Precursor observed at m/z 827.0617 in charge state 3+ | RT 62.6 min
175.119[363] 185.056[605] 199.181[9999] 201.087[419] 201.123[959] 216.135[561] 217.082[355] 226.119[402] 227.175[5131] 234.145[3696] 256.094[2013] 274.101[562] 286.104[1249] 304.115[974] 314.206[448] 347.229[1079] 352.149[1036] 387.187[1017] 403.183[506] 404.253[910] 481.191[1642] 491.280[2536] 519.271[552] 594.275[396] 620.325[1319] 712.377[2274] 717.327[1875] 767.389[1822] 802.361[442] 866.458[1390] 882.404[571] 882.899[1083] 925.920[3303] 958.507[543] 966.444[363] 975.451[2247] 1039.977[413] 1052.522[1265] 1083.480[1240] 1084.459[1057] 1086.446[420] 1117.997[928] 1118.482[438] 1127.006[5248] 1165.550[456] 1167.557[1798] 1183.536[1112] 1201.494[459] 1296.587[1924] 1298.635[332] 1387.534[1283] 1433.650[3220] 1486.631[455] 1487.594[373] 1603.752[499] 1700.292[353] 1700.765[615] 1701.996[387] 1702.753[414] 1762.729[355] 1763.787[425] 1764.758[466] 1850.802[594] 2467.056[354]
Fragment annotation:
234.145 → y2+
347.229 → y3+
404.253 → y4+
491.280 → y5+
620.325 → y6+
767.389 → y7+
866.458 → y8+
1052.522 → y10+
1167.557 → y11+
1296.587 → y12+
1433.650 → y13+
717.327 → y13++
1603.752 → y15+
1763.787 → y16+
882.404 → y16++
1850.802 → y17+
925.920 → y17++
975.451 → y18++
1039.977 → y19++
1083.480 → y20++
1127.006 → y21++
1183.536 → y22++
227.175 → b2+
314.206 → b3+
216.135 → y2-H2O+
966.444 → y18-H2O++
1117.997 → y21-H2O++
1118.482 → y21-NH3++
1165.550 → b11-H2O+
199.181 → a2+
201.123 → int. LS
217.082 → int. SE
256.094 → int. ESG-H2O
274.101 → int. ESG
286.104 → int. SSE-H2O
304.115 → int. SSE
387.187 → int. ESGI
403.183 → int. SSEV
882.899 → y16++ 13C
Sequence: ILSSEVSC(cam)GIHEDADVFESGISK - 0.99
Modified residues: carbamidomethylation on C8; Calculated mass: 2478.1584 Da; Precursor error: +1.9 ppm; Explained intensity: 80%; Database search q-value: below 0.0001; Precursor neutral mass: 2478.163 Da; Order taken from the database: G9-I10, A14-D15, S22-K23

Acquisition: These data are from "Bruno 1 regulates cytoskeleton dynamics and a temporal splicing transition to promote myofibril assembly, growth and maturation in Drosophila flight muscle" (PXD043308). Organism of origin: Drosophila melanogaster. Peptides were generated by digestion with trypsin. Instrument = Q Exactive HF; fragmentation = HCD.